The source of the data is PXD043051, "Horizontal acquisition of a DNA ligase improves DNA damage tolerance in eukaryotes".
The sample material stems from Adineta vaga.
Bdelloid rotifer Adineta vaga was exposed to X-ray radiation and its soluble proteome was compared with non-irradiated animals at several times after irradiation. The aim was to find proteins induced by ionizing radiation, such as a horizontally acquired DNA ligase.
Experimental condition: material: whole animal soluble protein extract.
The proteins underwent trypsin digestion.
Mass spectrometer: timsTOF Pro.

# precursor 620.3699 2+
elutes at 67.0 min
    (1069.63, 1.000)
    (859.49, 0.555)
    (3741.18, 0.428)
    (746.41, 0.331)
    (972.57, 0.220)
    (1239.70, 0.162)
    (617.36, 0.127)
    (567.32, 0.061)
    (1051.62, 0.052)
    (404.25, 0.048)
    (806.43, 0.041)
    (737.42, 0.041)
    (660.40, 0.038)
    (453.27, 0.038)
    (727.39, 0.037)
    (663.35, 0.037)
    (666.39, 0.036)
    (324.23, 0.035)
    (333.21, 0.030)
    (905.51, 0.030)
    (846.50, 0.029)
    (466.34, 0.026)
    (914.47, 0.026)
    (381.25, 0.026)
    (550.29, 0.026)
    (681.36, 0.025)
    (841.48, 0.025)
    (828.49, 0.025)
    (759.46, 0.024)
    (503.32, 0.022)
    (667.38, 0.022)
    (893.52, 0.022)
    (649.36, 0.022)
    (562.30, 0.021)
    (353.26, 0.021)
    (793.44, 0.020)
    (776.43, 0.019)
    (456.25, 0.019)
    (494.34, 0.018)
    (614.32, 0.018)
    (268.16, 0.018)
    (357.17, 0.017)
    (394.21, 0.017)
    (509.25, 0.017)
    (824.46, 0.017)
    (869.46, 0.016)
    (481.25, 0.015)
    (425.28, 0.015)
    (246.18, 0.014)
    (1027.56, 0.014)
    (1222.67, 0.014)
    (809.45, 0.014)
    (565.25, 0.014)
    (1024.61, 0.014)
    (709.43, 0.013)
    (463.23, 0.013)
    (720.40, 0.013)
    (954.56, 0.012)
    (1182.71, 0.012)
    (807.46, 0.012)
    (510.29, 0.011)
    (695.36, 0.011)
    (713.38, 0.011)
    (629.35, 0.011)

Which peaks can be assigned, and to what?
- 246.18: y(2)
- 333.21: y(3)
- 404.25: y(4)
- 503.32: y(5)
- 617.36: y(6)
- 746.41: y(7)
- 859.49: y(8)
- 972.57: y(9)
- 1069.63: y(10)
- 1182.71: y(11)
- 268.16: b(3)
- 381.25: b(4)
- 494.34: b(5)
- 737.42: b(7)
- 841.48: y(8)-18
- 954.56: y(9)-18
- 1051.62: y(10)-18
- 720.40: b(7)-17
- 466.34: a(5)
- 709.43: a(7)
- 324.23: internal LPL
- 357.17: internal LEN
- 453.27: internal PLLE
- 456.25: internal LENV
- 567.32: internal PLLEN
- 666.39: internal PLLENV

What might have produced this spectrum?
GLPLLENVASVK, very high